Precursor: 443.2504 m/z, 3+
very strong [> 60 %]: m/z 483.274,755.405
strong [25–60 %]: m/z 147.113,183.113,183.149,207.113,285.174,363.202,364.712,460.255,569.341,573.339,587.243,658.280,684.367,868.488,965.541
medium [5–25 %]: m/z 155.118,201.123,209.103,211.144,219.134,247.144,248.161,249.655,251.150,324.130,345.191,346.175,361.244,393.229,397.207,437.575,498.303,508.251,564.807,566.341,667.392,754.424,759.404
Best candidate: KAYPLADAHLTK
Certainty: 99%
Modifications: none
Formula: C61H98N16O17
Calculated mass: 1326.7296 Da
Precursor mass error: -0.2 ppm
Intensity explained: 75%
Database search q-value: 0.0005
Protein match: NHP2-like protein 1 (SNU13, P55769)
Measured neutral mass: 1326.729 Da
Order not fixed by the main ion series: K1-A2
Peak assignments: 755.405 is y7, 483.274 is y9++, 684.367 is y6, 460.255 is b4, 363.202 is b3, 183.149 is PL-CO internal, 285.174 is y5++, 573.339 is b5, 868.488 is y8, 965.541 is y9, 183.113 is b2-NH3, 147.113 is y1, 569.341 is y5, 211.144 is PL internal, 248.161 is y2, 498.303 is y4, 437.575 is prec-NH3+++, 361.244 is y3, 249.655 is y4++, 346.175 is b3-NH3, 759.404 is b7, 324.130 is DAH internal, 564.807 is y10++, 345.191 is b3-H2O, 251.150 is HL internal, 209.103 is AH internal, 397.207 is PLAD internal

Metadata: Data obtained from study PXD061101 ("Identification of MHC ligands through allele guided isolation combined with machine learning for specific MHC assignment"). Species sampled: Homo sapiens. Recorded for this sample: strain: LP-1; material: cell line MHC class I immunopeptides; extract: 35% acetonitrile C18 elution. Digestion: none; peptides measured without protease treatment. The measurements used Q Exactive as the mass spectrometer and HCD for fragmentation.